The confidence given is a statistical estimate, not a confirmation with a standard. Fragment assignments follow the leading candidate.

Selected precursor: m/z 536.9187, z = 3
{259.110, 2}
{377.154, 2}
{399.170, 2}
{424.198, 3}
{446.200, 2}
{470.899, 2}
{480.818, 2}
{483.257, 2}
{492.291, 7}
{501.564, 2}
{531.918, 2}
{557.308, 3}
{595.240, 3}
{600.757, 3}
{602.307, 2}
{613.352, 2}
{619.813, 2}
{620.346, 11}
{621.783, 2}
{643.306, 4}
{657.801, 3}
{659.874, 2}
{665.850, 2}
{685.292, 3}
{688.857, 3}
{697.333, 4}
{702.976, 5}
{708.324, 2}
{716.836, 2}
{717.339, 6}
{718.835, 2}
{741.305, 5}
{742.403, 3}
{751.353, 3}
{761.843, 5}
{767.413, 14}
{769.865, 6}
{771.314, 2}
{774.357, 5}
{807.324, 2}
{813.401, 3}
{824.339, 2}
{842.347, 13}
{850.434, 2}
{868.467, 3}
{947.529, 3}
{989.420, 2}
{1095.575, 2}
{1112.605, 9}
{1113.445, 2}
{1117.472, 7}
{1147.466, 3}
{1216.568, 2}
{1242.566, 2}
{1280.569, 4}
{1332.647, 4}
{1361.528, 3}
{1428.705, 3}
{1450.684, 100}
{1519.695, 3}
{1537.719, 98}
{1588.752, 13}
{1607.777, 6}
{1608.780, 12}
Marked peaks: [(492.291, "y4"), (620.346, "y5 +Q"), (767.413, "y6 +F"), (868.467, "y7 +T"), (1280.569, "y10 +HDC(+57.02)"), (697.333, "y11++ +I"), (1450.684, "y12 +G"), (1537.719, "y13 +S"), (741.305, "b7"), (842.347, "b8 +T"), (989.420, "b9 +F"), (1117.472, "b10 +Q"), (850.434, "y7-H2O"), (716.836, "y12-H2O++"), (717.339, "y12-NH3++"), (1519.695, "y13-H2O"), (824.339, "b8-H2O"), (600.757, "b11-H2O++"), (657.801, "b12-NH3++")]
Top hit: ASGIHDC(+57.02)TFQTIMK (prob. 90%)
Modified residues: carbamidomethylation on C7
Calculated monoisotopic mass: 1607.7436 Da
Precursor error: -5.8 ppm
From protein: Actin-1 (L914_14321, W2IIE4)
Protein positions: 272-285
Organism: Phytophthora nicotianae
Precursor neutral mass: 1607.734 Da
Stretches of unproven order: H5-C7, T11-K14

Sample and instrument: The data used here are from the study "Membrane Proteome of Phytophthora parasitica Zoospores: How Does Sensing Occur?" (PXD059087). Sample from Phytophthora nicotianae. Proteins were cut into peptides with trypsin. MS used: timsTOF Pro.